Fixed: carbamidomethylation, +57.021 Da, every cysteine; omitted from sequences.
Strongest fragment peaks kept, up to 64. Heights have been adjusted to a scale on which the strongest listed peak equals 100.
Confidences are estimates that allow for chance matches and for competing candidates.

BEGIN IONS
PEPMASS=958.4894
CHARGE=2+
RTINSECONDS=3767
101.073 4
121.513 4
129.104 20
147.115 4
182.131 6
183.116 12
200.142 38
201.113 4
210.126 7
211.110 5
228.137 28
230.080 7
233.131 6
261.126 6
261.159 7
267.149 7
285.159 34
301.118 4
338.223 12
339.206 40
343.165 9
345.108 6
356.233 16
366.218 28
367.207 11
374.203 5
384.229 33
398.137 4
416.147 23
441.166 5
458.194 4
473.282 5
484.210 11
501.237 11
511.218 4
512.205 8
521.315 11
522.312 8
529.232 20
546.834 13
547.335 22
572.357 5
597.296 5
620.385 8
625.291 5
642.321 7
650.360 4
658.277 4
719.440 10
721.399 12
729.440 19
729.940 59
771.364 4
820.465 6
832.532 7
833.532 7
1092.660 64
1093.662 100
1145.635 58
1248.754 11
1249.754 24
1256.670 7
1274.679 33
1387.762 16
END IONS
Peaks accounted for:
y1 +K	147.115
y5	650.360
y6 +A	721.399
y7 +V	820.465
y10 +PEV	1145.635
y11 +E	1274.679
y12 +I	1387.762
b3 +ADN	301.118
b4 +D	416.147
b5 +L	529.232
b6 +I	642.321
b7 +E	771.364
y1-H2O	129.104
y11-H2O	1256.670
b4-H2O	398.137
b5-H2O	511.218
b5-NH3	512.205
b6-NH3	625.291
a5	501.237
internal-NDL	343.165
internal-DND	345.108
internal-DNDL	458.194
immonium Q	101.073
Putative peptide: ADNDLIEPEVVAQDFLK
Confidence in the match: probable, 90%
PTMs: none | Theoretical neutral mass: 1914.9575 Da | Error: +3.5 ppm | Bond coverage: 9 of 16 | Precursor neutral mass: 1914.964 Da

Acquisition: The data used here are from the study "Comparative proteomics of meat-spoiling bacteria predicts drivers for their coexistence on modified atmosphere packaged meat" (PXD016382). Conditions of this sample: material: bacterial cells; medium: meat simulation medium; time: exponential growth phase. Peptides were produced with trypsin as the protease. The measurements used Q Exactive HF-X as the mass spectrometer and HCD for fragmentation.